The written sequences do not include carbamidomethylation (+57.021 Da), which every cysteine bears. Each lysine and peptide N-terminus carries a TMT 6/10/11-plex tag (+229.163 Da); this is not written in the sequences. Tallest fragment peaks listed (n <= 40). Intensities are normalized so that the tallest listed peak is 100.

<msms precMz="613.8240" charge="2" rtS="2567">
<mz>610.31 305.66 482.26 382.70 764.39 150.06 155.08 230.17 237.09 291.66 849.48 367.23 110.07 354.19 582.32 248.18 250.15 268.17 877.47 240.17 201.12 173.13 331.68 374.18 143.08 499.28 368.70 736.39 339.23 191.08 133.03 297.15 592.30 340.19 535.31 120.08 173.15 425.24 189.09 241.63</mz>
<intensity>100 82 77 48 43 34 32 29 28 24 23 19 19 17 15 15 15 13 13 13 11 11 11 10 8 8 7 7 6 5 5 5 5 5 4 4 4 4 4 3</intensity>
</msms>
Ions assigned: {"610.31": "b3", "482.26": "b2", "382.70": "b5++", "764.39": "b5", "150.06": "y1", "155.08": "internal PG", "230.17": "tag ion", "237.09": "y2", "849.48": "a6", "367.23": "b1", "110.07": "immonium H", "354.19": "b4++", "582.32": "a3", "268.17": "internal PGL", "877.47": "b6", "201.12": "internal LS", "173.13": "internal LS-CO", "374.18": "b5-NH3++", "736.39": "a5", "339.23": "a1", "592.30": "b3-H2O"}
Candidate: HDQPGLLSM
Estimated confidence: 0.99
Competing matches: none found
Mods: only the fixed ones
Molecular formula: C50[13C]4H88N13[15N]O16S
Explained intensity: 71%
Backbone bonds with an ion: 8 of 8
From protein: Peptidyl-prolyl cis-trans isomerase (Q25756)
Species: Plasmodium falciparum
Termini: one end was not made by the enzyme
Order not shown by the fragments: none

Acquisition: organism=Plasmodium falciparum. Live parasite cells treated with SC83288 dose series or DMSO, heat challenged, soluble proteins digested, TMT labelled (DMSO TMT131, highest dose TMT126), pooled, high-pH reversed-phase fractionated into 20 fractions, analysed on Q Exactive. The sample: run type: fraction series; material: live cells; treatment: SC83288 dose series and vehicle (DMSO); thermal challenge temperature: 37 °C; TMT channels: 10-point SC83288 concentration range and DMSO; fraction: 8. The enzyme used for digestion was trypsin. Recorded with HCD fragmentation (instrument: Q Exactive).